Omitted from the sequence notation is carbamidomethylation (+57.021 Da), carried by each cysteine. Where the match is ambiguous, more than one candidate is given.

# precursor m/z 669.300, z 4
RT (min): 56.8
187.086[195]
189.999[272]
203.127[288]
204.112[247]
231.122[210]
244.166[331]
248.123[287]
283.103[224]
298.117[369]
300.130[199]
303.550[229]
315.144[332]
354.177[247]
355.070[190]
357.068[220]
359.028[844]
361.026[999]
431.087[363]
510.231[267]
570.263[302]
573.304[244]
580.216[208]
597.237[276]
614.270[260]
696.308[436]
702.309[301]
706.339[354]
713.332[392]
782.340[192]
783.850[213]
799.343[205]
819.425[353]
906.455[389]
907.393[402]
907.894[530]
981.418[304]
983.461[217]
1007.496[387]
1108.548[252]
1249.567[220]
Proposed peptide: WQEGNVFSCSVMHEALHNHYTQ
Confidence: high, 90%
Mods: only the fixed ones
Chemical formula: C116H164N34O36S2
Protein: Immunoglobulin heavy constant gamma 4 (IGHG4, P01861)
Protein positions: 297-318
Fragment matches:
187.086[195] "none"
189.999[272] "none"
203.127[288] "none"
204.112[247] "none"
231.122[210] "none"
244.166[331] "none"
248.123[287] "y2"
283.103[224] "none"
298.117[369] "b2-17"
300.130[199] "none"
303.550[229] "none"
315.144[332] "b2"
354.177[247] "none"
355.070[190] "none"
357.068[220] "none"
359.028[844] "none"
361.026[999] "none"
431.087[363] "none"
510.231[267] "none"
570.263[302] "none"
573.304[244] "none"
580.216[208] "none"
597.237[276] "b5-18"
614.270[260] "none"
696.308[436] "b6-18"
702.309[301] "none"
706.339[354] "none"
713.332[392] "none"
782.340[192] "none"
783.850[213] "y13(2+)"
799.343[205] "y6"
819.425[353] "none"
906.455[389] "none"
907.393[402] "y15(2+)"
907.894[530] "y15(2+) 13C"
981.418[304] "none"
983.461[217] "y8"
1007.496[387] "none"
1108.548[252] "none"
1249.567[220] "y10"

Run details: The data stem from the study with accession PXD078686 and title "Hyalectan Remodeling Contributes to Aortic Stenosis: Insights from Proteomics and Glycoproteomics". The sample originates from Homo sapiens. Recorded for this sample: material: aortic valve leaflet; extract: 4 M guanidine hydrochloride extract (core matrisome), deglycosylated. Proteins were cut into peptides with trypsin. The measurements used Q Exactive HF as the mass spectrometer and HCD for fragmentation.